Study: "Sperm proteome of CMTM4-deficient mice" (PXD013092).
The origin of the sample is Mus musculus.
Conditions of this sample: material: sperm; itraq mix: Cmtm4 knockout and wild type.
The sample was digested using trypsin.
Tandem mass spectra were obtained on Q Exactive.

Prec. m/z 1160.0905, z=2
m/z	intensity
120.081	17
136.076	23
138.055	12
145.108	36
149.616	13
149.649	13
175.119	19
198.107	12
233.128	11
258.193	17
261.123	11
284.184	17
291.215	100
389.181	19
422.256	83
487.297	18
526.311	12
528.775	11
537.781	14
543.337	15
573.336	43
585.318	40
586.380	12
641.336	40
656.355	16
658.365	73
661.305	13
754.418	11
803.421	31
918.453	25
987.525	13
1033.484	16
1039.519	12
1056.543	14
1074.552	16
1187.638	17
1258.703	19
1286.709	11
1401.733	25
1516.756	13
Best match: [iTRAQ4plex]-RLEDLSESIVN[Deamidated]DFAYMK[iTRAQ4plex]
Chance of being right: 0.99
Modifications: an iTRAQ 4-plex tag on the N-terminus, deamidation on N11 and an iTRAQ 4-plex tag on K17
Formula: C97[13C]6H163N23[15N]2O33S
Calculated monoisotopic mass: 2318.1708 Da
Explained intensity: 72%
From protein: Transmembrane emp24 domain-containing protein 10 (Tmed10, Q9D1D4)
Organism: Mus musculus
Assignments: imm F 120.081; imm Y 136.076; tag ion 145.108; y1 291.215; y2 422.256; b3-NH3 526.311; b8-H2O^2 528.775; b8^2 537.781; b3 543.337; y3 585.318; b4-NH3 641.336; y4 656.355; b4 658.365; b5-NH3 754.418; y5 803.421; y6 918.453; b7 987.525; y7 1033.484; b8-H2O 1056.543; b8 1074.552; b9 1187.638; b10 1286.709; b11 1401.733; b12 1516.756